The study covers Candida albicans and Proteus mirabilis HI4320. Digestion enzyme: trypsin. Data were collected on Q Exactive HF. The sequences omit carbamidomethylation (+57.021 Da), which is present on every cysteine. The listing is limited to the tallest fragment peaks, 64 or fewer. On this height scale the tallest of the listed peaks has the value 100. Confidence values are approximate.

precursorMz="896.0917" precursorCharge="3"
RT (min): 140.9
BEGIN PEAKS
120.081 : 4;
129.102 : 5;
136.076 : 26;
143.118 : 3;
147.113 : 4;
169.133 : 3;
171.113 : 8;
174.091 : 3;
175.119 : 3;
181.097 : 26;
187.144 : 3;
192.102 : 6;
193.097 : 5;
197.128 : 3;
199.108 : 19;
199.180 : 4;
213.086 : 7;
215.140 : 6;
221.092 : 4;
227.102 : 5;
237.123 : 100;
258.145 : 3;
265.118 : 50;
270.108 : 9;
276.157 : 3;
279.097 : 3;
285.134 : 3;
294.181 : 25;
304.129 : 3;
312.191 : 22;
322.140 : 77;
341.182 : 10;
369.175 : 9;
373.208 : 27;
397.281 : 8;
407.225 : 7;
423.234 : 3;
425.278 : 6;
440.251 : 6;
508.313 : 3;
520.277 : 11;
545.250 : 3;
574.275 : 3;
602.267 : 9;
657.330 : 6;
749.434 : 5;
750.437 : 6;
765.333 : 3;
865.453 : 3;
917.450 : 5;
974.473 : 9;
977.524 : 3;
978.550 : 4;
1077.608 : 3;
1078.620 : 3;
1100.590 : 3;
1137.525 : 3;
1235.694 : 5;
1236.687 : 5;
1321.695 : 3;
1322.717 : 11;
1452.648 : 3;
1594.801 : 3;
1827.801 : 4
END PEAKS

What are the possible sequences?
{"TYGLPTLITNCSNNYGPYHFPEK": "99%"}

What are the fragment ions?
237.123 a2+, 322.140 b3+, 265.118 b2+, 373.208 y3+, 136.076 Imm-Y, 181.097 internal PT-H2O, 294.181 internal LPT-H2O, 312.191 internal LPT, 199.108 internal PT, 520.277 y4+, 974.473 y8+, 171.113 internal GL, 215.140 internal TL, 657.330 y5+, 425.278 internal LPTL, 193.097 internal YG-CO, 917.450 y7+, 129.102 y1-H2O+, 227.102 internal PE, 147.113 y1+, 120.081 Imm-F, 221.092 internal YG, 304.129 b3-H2O+, 143.118 internal GL-CO, 187.144 internal TL-CO, 197.128 internal TL-H2O, 276.157 y2+, 1452.648 y12+, 285.134 internal HF, 258.145 y2-H2O+, 545.250 internal PYHF, 1137.525 y9+

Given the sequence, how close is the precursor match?
The expected m/z is 896.0917, making the error 0.0 ppm.

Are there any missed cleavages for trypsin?
None.